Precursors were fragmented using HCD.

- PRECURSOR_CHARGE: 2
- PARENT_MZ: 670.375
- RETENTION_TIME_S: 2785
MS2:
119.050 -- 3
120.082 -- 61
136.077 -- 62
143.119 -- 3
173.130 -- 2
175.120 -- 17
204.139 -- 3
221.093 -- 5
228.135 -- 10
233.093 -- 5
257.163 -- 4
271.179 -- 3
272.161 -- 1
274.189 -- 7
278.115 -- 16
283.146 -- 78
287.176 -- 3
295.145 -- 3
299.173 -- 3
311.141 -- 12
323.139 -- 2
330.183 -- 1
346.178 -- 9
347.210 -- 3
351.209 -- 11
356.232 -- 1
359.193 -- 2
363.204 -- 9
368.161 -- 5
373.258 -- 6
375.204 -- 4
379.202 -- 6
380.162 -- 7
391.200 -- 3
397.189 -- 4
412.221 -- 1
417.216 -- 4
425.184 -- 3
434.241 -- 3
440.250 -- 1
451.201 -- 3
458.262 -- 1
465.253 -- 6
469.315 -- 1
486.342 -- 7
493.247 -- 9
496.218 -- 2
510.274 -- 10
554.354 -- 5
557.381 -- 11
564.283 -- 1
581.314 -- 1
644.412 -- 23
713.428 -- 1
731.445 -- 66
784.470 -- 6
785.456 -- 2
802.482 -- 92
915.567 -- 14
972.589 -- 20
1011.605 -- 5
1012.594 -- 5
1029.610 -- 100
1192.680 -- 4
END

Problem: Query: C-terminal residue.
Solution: R (arginine).

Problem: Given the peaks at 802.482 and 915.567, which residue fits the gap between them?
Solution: The peaks are 113.085 apart, matching leucine or isoleucine (L/I) with residue mass 113.084.

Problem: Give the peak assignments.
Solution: 175.12 y1 +R, 274.19 y2 +V, 373.26 y3 +V, 486.34 y4 +L, 557.38 y5 +A, 644.41 y6 +S, 731.45 y7 +S, 802.48 y8 +A, 915.57 y9 +L, 972.59 y10 +G, 1029.61 y11 +G, 1192.68 y12 +Y, 311.14 b2 +FY, 368.16 b3 +G, 425.18 b4 +G, 257.16 y2-NH3, 356.23 y3-NH3, 469.32 y4-NH3, 713.43 y7-H2O, 784.47 y8-H2O, 785.46 y8-NH3, 1011.61 y11-H2O, 283.15 a2, 397.19 a4, 221.09 internal YG, 228.14 internal GGL, 272.16 internal LAS, 278.12 internal YGG, 299.17 internal GGLA, 359.19 internal LASS, 391.20 internal YGGL, 120.08 imm(F), 136.08 imm(Y)

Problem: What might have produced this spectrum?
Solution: FYGGLASSALVVR (0.99)

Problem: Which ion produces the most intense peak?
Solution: The peak at m/z 1029.610 comes from y11, that is, the last 11 residues (GGLASSALVVR), charge 1+.

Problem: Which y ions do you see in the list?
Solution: y1, y2, y3, y4, y5, y6, y7, y8, y9, y10, y11 and y12.

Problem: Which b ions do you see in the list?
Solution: b2, b3 and b4.

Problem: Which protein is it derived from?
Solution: Amine oxidase [copper-containing] 2 (AOC2, O75106), residues 445 to 457.